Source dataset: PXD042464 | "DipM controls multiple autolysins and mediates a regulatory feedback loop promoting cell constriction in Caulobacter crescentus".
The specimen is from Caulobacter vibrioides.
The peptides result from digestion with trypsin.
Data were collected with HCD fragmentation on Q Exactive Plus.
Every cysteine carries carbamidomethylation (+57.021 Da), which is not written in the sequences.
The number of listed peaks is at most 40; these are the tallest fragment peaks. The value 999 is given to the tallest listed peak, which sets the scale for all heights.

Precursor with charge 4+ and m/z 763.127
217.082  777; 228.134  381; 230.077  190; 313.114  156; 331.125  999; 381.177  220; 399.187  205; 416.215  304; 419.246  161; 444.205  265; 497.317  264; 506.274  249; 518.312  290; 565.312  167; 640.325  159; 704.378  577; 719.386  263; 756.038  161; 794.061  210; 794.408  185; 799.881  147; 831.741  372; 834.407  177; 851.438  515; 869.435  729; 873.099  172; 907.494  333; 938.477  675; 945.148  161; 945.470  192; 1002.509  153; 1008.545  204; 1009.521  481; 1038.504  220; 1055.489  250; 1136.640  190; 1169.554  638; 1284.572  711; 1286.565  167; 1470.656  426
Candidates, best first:
  TDNILNIRPPSETKWDCASFGEVMLR (confidence 99%)
Formula: C132H209N37O42S2; Monoisotopic mass: 3048.4797 Da; Backbone bonds with an ion: 16 of 25; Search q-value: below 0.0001; Protein: 2-dehydro-3-deoxygluconokinase (CCNA_01563, A0A0H3C7R2); Position in protein: 2-27; Order not shown by the fragments: T1-D2, N6-I7, P9-T13, G21-E22, M24-R26
Annotated peaks: 419.246 is y3 | 518.312 is y4 | 704.378 is y6 | 851.438 is y7 | 938.477 is y8 | 1009.521 is y9 | 1169.554 is y10 | 1284.572 is y11 | 1470.656 is y12 | 799.881 is y13^2+ | 1055.489 is y18^2+ | 756.038 is y19^3+ | 831.741 is y21^3+ | 869.435 is y22^3+ | 945.148 is y24^3+ | 217.082 is b2 | 331.125 is b3 | 444.205 is b4 | 834.407 is y7-NH3 | 313.114 is b3-H2O | 416.215 is a4 | 228.134 is internal NI | 230.077 is internal DN | 497.317 is internal LNIR